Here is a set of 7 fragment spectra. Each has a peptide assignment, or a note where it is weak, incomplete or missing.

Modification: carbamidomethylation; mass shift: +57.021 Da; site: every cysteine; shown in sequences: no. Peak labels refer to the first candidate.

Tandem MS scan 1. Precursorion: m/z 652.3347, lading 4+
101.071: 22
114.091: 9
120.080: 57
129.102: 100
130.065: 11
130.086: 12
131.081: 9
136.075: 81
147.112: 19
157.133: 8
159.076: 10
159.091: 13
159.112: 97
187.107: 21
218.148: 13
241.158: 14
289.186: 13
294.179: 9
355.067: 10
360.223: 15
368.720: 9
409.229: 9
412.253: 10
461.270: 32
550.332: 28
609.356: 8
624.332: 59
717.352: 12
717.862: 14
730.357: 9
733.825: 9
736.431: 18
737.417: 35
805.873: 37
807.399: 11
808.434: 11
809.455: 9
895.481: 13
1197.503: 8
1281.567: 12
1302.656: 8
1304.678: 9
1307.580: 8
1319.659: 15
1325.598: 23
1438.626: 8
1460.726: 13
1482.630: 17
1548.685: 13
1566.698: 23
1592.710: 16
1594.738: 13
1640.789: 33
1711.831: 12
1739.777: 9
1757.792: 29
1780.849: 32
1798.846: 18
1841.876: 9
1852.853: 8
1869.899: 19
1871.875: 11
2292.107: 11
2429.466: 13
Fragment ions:
147.112: y1+
218.148: y2+
289.186: y3+
360.223: y4+
805.873: y16++
1757.792: y17+
2292.107: y22+
807.399: y23+++
187.107: b2+
412.253: b4+
736.431: b7+
368.720: b7++
129.102: y1-H2O+
130.086: y1-NH3+
1592.710: y16-H2O+
1739.777: y17-H2O+
1852.853: y18-H2O+
159.112: a2+
294.179: internal-PPV
101.071: immonium Q
120.080: immonium F
136.075: immonium Y
Best match: SVKPPVQLFGLEGTYASALYSAAAK, carrying a calcium ion in place of two protons (+37.947 Da) at an undetermined site (0.40)

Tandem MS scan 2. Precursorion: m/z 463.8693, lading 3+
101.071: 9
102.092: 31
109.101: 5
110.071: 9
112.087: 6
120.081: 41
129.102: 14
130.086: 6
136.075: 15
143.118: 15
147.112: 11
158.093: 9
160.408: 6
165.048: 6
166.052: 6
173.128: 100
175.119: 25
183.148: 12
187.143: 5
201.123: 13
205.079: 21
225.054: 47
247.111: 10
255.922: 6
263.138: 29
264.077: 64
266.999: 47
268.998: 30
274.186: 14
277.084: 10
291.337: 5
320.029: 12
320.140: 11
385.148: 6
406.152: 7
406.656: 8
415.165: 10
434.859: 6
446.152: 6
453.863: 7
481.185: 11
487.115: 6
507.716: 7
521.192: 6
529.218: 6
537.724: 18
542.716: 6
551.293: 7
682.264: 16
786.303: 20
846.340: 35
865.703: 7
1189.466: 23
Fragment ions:
175.119: y1+
274.186: y2+
551.293: y4+
846.340: y6+
481.185: y7++
537.724: y8++
1189.466: y9+
434.859: y10+++
201.123: b2+
158.093: y1-NH3+
415.165: y6-NH3++
529.218: y8-NH3++
173.128: a2+
101.071: immonium Q
112.087: immonium R-NH3
136.075: immonium Y
Best match: SLDLDQENYVR with a calcium ion in place of two protons (+37.947 Da) (unlocalised) (0.90)

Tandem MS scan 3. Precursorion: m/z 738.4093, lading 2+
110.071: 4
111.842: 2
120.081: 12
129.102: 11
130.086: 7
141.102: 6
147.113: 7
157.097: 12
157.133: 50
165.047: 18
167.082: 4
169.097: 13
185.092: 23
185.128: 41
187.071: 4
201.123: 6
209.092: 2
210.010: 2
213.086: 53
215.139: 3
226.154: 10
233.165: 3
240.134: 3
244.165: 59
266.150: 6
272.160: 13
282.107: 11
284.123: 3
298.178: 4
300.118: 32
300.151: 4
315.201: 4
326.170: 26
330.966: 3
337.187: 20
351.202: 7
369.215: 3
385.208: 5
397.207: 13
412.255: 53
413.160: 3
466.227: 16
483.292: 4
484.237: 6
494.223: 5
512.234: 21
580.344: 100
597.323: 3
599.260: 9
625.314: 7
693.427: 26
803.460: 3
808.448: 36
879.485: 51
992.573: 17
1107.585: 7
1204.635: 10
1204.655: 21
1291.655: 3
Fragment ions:
147.113: y1+
244.165: y2+
315.201: y3+
412.255: y4+
483.292: y5+
580.344: y6+
693.427: y7+
185.128: b2+
300.151: b3+
129.102: y1-H2O+
130.086: y1-NH3+
226.154: y2-H2O+
298.178: y3-NH3+
157.133: a2+
272.160: a3+
141.102: internal-PA-CO
169.097: internal-PA
187.071: internal-DA
240.134: internal-APA
266.150: internal-PAP
337.187: internal-PAPA
Best match: ALDANLANIPAPAPK (0.90)
Modifications: none; Calculated monoisotopic mass: 1474.8144 Da; Mass error: -7.0 ppm; Matched intensity: 49%; Bond coverage: 9 of 14; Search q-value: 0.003

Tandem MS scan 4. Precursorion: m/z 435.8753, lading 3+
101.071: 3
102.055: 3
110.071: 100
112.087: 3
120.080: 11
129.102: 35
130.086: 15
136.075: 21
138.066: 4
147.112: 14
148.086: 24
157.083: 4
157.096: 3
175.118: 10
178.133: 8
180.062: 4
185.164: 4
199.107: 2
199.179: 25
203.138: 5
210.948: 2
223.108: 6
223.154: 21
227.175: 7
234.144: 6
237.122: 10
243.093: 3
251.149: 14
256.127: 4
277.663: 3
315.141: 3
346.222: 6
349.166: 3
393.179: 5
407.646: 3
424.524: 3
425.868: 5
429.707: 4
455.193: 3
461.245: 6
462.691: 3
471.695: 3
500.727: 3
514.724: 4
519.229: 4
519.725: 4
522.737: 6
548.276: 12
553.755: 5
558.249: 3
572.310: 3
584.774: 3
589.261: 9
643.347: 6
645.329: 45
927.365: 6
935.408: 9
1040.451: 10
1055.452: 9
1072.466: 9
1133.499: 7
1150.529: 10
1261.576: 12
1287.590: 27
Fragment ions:
147.112: y1+
234.144: y2+
471.695: y9++
1055.452: y10+
584.774: y11++
251.149: b2+
1072.466: b10+
129.102: y1-H2O+
130.086: y1-NH3+
462.691: y9-H2O++
519.229: y10-H2O++
519.725: y10-NH3++
1150.529: y11-H2O+
346.222: b3-H2O+
223.154: a2+
256.127: internal-PSA
101.071: immonium Q
110.071: immonium H
Best match: HLIPSAQTGESK with a calcium ion in place of two protons (+37.947 Da) (unlocalised) (0.40)

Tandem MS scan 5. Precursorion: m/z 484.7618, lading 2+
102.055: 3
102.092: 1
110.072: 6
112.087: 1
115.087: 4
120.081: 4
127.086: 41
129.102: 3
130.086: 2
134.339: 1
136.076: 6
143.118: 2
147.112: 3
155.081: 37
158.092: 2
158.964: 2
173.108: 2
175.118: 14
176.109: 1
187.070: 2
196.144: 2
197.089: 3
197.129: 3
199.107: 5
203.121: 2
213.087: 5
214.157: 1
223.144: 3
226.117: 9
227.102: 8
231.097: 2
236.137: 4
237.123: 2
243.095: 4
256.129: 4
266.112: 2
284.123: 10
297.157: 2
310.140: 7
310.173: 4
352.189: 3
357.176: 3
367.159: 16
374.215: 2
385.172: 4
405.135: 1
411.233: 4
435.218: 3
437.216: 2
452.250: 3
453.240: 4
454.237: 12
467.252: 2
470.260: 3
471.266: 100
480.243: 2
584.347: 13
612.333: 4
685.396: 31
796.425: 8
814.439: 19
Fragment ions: none
Best match: unidentified

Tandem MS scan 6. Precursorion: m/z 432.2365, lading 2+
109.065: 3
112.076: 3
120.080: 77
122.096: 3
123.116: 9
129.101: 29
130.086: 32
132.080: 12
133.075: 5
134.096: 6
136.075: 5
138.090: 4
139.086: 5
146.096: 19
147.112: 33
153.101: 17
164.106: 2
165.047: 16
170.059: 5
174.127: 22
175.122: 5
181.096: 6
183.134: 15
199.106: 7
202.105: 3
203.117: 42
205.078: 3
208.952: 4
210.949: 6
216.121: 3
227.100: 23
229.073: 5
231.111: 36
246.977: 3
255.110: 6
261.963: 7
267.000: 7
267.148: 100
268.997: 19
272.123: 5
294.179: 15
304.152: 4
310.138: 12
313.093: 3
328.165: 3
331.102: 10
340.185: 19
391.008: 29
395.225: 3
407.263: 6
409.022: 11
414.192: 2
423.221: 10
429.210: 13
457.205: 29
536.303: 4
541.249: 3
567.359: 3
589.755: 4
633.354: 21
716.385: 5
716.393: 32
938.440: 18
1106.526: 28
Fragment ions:
147.112: y1+
294.179: y2+
407.263: y3+
536.303: y4+
633.354: y5+
231.111: b2+
328.165: b3+
457.205: b4+
129.101: y1-H2O+
130.086: y1-NH3+
146.096: a1+
203.117: a2+
429.210: a4+
340.185: internal-PEL
120.080: immonium F
Best match: (+26.02)-FGPELFK (0.45)

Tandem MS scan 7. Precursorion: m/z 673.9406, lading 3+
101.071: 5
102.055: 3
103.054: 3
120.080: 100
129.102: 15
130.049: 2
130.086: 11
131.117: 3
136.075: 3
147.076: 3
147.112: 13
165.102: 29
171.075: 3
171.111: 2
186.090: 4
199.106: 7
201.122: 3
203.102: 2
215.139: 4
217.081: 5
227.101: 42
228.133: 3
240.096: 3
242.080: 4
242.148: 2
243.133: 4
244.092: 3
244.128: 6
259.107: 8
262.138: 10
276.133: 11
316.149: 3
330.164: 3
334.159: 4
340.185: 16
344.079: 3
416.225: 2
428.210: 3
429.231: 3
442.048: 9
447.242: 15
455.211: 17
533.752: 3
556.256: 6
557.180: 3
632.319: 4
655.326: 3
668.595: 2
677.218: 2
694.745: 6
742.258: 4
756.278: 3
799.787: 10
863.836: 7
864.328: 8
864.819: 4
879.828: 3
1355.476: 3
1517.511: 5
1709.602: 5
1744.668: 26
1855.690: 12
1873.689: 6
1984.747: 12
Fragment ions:
147.112: y1+
262.138: y2+
632.319: y5+
1744.668: y14+
276.133: b2+
1517.511: b12+
1873.689: b15+
129.102: y1-H2O+
130.086: y1-NH3+
244.128: y2-H2O+
863.836: y14-H2O++
864.328: y14-NH3++
259.107: b2-NH3+
1855.690: b15-H2O+
215.139: internal-EL-CO
242.148: internal-LQ
243.133: internal-EL
244.092: internal-QD
101.071: immonium Q
102.055: immonium E
120.080: immonium F
Best match: FQSEEQQQTEDELQDK plus a calcium ion in place of two protons (+37.947 Da), site not determined (0.40)

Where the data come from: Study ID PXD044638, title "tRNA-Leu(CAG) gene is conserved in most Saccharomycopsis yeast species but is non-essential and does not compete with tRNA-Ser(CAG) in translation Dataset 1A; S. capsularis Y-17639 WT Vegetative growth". Sample organism: Saccharomycopsis capsularis. Digestion: trypsin. The peptides were measured on Q Exactive. Note that fragments of known charge are reported as if singly charged.